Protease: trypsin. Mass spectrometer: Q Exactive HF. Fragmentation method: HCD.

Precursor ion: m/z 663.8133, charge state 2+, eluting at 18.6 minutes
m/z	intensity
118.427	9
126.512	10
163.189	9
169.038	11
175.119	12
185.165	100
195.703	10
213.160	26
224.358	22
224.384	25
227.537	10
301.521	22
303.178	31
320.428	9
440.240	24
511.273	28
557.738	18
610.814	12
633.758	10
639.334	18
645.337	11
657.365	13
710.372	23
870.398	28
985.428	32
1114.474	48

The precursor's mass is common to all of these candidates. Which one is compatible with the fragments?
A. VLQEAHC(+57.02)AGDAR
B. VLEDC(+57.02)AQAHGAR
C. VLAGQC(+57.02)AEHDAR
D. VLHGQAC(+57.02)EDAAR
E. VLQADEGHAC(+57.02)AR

Candidate B: VLEDC(+57.02)AQAHGAR. Per candidate, the matched b and y ions number 4 for A, 11 for B, 4 for C, 4 for D and 4 for E.

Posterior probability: 99%
Identified fragments: a2 185.165; y10 1114.474; y9 985.428; y3 303.178; y5 511.273; y8 870.398; b2 213.160; y4 440.240; y7 710.372; y6 639.334; y10(2+) 557.738; y1 175.119